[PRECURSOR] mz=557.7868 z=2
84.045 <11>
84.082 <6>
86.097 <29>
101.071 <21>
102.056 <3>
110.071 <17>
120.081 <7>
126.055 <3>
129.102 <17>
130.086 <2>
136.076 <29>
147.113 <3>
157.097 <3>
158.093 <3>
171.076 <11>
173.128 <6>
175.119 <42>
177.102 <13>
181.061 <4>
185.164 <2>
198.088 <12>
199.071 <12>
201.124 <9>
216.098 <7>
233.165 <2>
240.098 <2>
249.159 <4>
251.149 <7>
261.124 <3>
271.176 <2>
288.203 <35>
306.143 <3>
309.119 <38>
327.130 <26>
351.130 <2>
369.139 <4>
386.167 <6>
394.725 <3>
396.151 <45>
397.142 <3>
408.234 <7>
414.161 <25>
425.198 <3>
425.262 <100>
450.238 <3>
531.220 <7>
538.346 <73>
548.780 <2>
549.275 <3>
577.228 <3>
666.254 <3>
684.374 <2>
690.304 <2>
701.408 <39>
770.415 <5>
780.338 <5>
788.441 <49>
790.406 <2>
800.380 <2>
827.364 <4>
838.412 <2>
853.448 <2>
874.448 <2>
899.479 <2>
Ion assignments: 175.119 y1+ +R; 288.203 y2+ +I; 425.262 y3+ +H; 538.346 y4+ +I; 701.408 y5+ +Y; 788.441 y6+ +S; 394.725 y6++; 199.071 b2+ +[Gln->pyro-Glu]-QS; 327.130 b3+ +Q; 414.161 b4+ +S; 577.228 b5+ +Y; 690.304 b6+ +I; 827.364 b7+ +H; 158.093 y1-NH3+; 271.176 y2-NH3+; 408.234 y3-NH3+; 899.479 y7-NH3+; 450.238 y7-NH3++; 181.061 b2-H2O+; 309.119 b3-H2O+; 396.151 b4-H2O+; 84.045 a1+; 171.076 a2+; 386.167 a4+; 548.780 parent-H2O++; 549.275 parent-NH3++; 198.088 int SQ-H2O; 216.098 int SQ; 251.149 int IH; 86.097 immonium L/I; 101.071 immonium Q; 110.071 immonium H; 136.076 immonium Y
Possible identities:
1. [Gln->pyro-Glu]-QSQSYIHIR (99%)
Mass error: +2.1 ppm
Explained intensity: 83%
Bond coverage: 7 of 8
Neutral mass: 1113.559 Da

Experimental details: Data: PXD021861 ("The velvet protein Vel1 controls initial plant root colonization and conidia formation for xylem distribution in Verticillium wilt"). Sampled organism(s): Verticillium dahliae JR2. Experimental condition: strain: JR2; material: mycelium; medium: potato dextrose medium; time: 72 h growth; extract: GFP-Trap affinity pull-down. Enzymatic digestion was performed using trypsin. Spectra were acquired on Q Exactive HF. Fragment peaks have been charge-reduced to 1+ wherever their charge could be determined.